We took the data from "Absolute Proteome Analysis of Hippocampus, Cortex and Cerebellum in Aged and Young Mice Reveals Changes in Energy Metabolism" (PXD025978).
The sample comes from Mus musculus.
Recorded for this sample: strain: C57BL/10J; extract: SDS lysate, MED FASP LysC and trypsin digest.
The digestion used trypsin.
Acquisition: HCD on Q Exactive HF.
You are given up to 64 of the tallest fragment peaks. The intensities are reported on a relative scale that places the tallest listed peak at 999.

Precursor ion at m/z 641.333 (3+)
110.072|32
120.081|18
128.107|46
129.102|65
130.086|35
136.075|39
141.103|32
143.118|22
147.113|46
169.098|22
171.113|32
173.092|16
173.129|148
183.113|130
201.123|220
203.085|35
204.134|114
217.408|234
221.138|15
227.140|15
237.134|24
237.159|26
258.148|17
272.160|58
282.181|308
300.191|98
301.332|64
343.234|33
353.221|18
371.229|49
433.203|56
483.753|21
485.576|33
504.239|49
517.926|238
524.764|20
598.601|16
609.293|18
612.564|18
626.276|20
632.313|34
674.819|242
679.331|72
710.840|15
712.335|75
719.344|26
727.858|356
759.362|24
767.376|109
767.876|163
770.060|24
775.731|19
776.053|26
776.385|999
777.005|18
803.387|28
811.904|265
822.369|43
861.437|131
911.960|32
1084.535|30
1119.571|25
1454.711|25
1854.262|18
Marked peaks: 147.113 = y1 +K, 204.134 = y2 +G, 433.203 = y5 +GGD, 504.239 = y6 +A, 679.331 = y14++, 1454.711 = y15 +P, 727.858 = y15++, 776.385 = y16++ +P, 811.904 = y17++ +A, 861.437 = y18++ +V, 911.960 = y19++ +T, 201.123 = b2 +VT, 300.191 = b3 +V, 371.229 = b4 +A, 129.102 = y1-H2O, 130.086 = y1-NH3, 719.344 = y15-NH3++, 767.376 = y16-H2O++, 767.876 = y16-NH3++, 803.387 = y17-NH3++, 183.113 = b2-H2O, 282.181 = b3-H2O, 353.221 = b4-H2O, 173.129 = a2, 343.234 = a4, 141.103 = int(AP-CO), 143.118 = int(VA-CO), 169.098 = int(AP), 171.113 = int(VA), 272.160 = int(TVA)
ID: VTVAPPGARQGQQQAGGDGK
Reliability: very high, 99%
Not ruled out: nothing close
Mods: none
Elemental formula: C79H132N28O28
Matched intensity: 71%
Bonds covered: 10 of 19
Protein match: Heterogeneous nuclear ribonucleoprotein U (Hnrnpu, Q8VEK3)
Location: 191-210
Neutral mass: 1920.977 Da
Order not fixed by the main ion series: G7-Q14, G16-D18